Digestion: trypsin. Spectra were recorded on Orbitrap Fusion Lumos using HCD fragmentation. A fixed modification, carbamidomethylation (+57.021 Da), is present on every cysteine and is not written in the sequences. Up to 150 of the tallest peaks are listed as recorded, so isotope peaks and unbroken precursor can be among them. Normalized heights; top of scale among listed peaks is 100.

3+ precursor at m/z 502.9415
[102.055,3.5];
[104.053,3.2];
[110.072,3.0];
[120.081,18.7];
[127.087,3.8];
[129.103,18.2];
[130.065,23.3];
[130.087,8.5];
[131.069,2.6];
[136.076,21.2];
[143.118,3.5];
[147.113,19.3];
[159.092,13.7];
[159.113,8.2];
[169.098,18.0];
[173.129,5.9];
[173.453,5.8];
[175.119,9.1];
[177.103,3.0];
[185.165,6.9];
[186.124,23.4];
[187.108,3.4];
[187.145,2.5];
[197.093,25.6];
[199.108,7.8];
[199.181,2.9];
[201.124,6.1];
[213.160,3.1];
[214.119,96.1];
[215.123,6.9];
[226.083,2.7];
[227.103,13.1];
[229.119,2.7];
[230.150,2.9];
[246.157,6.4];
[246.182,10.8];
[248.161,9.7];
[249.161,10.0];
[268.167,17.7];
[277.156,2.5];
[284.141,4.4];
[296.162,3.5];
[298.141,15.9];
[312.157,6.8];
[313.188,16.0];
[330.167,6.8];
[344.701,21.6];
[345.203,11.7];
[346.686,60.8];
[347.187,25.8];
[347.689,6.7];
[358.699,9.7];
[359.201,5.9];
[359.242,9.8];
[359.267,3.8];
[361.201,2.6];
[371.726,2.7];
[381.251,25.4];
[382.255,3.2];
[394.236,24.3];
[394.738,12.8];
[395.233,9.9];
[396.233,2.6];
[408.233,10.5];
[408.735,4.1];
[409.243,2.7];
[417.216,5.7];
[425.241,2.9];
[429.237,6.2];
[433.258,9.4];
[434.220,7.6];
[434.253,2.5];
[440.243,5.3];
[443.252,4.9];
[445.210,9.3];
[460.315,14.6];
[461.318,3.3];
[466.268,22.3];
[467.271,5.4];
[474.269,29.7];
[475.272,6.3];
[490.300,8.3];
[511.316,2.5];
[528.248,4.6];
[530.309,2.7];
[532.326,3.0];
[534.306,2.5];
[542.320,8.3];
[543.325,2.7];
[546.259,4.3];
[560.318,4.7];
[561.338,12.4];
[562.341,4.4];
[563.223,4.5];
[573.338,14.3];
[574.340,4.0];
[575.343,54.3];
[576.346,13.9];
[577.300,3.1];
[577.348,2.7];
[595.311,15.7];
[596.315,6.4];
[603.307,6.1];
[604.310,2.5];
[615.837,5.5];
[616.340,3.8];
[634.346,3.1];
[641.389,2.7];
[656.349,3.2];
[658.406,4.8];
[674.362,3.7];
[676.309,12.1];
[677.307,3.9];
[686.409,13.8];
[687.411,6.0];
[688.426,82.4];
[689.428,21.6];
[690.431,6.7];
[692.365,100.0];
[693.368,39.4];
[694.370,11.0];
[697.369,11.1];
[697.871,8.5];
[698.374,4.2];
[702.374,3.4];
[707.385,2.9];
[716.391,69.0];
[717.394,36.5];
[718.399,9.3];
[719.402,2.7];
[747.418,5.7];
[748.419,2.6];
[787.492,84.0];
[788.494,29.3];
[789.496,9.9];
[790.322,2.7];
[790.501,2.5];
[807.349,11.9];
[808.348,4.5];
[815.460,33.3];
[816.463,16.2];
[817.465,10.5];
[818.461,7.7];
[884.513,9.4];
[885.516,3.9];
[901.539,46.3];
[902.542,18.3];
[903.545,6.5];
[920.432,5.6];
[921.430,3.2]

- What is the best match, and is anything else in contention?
  1. LYRPWVPEAFTK, secure, 99%

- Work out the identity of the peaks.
  692.365,y6
716.391,b5
346.686,y6^2
693.368,y6 M+1
717.394,b5 M+1
815.460,b6
347.187,y6^2 M+1
466.268,y4
136.076,Y immonium
147.113,y1
120.081,F immonium
129.103,y1-18
816.463,b6 M+1
298.141,internal PEA
595.311,y5
159.092,W immonium
697.369,y11^2
694.370,y6 M+2
817.465,b6 M+2
408.233,b6^2
249.161,a2
395.233,y3
358.699,b5^2
248.161,y2
433.258,b3
718.399,b5 M+2
445.210,internal PEAF
697.871,y11^2 M+1
130.087,y1-17
818.461,b6 M+3
347.689,y6^2 M+2
596.315,y5 M+1
603.307,internal YRPW
359.201,b5^2 M+1
615.837,y10^2
467.271,y4 M+1
440.243,internal RPW
546.259,internal PEAFT
698.374,y11^2 M+2
408.735,b6^2 M+1
616.340,y10^2 M+1
102.055,E immonium
577.300,y5-18
230.150,y2-18
530.309,b4
719.402,b5 M+3
396.233,y3 M+1
604.310,internal YRPW M+1
277.156,b2

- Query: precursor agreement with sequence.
  Taking 502.9416 as the calculated m/z, the error equals -0.3 ppm.

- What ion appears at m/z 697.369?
  Identity of m/z 697.369: y11^2 - the last 11 residues (YRPWVPEAFTK), charge 2+.

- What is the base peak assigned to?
  Assignment for m/z 692.365: y6, i.e. the last 6 residues (PEAFTK), charge 1+.